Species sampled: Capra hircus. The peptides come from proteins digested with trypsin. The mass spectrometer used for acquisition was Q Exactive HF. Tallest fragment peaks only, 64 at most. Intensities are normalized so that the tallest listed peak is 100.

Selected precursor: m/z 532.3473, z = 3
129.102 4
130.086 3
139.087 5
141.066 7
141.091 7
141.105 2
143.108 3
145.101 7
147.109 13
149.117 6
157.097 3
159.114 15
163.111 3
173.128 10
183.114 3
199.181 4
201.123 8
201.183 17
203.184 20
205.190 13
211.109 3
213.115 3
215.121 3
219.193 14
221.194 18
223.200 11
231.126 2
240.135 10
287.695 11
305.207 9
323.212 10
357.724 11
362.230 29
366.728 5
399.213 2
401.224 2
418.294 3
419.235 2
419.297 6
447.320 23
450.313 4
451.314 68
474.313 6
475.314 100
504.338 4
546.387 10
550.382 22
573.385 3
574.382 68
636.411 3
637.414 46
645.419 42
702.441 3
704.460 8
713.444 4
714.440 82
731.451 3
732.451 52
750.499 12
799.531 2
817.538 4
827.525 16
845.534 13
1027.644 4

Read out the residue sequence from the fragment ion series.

Charge 3+ and m/z 532.3473 put the neutral mass of the precursor at 1594.020 Da.

y series, reading in from the C-terminus, initial value water plus a proton (19.018):
y1 451.314: +432.296 = K(+304.21)
y2 550.382: +99.068 = V
y3 637.414: +87.032 = S
y4 750.499: +113.085 = L/I
MH+ minus the last y ion: 844.53 = residues not identified by this step

Take a proton (1.007) as the start and read the b series from the N-terminus:
b1 362.230: +361.223 = G with the terminal +304.21
b2 475.314: +113.084 = L/I
b3 574.382: +99.068 = V
b4 645.419: +71.037 = A
b5 732.451: +87.032 = S
b6 845.534: +113.083 = L/I

The peptide assignment is (itraq8)-GLVASLISVK(itraq8), for which the calculated mass is 1594.028 Da. Caveat: nothing in these steps tells L from I.

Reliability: 99%
Peaks accounted for: 173.128 SL-CO internal; 183.114 SL-H2O internal; 201.123 SL internal; 362.230 b1+; 447.320 a2+; 451.314 y1+; 475.314 b2+; 546.387 a3+; 550.382 y2+; 574.382 b3+; 637.414 y3+; 645.419 b4+; 704.460 a5+; 714.440 b5-H2O+; 732.451 b5+; 750.499 y4+; 817.538 a6+; 827.525 b6-H2O+; 845.534 b6+; 1027.644 b8-H2O+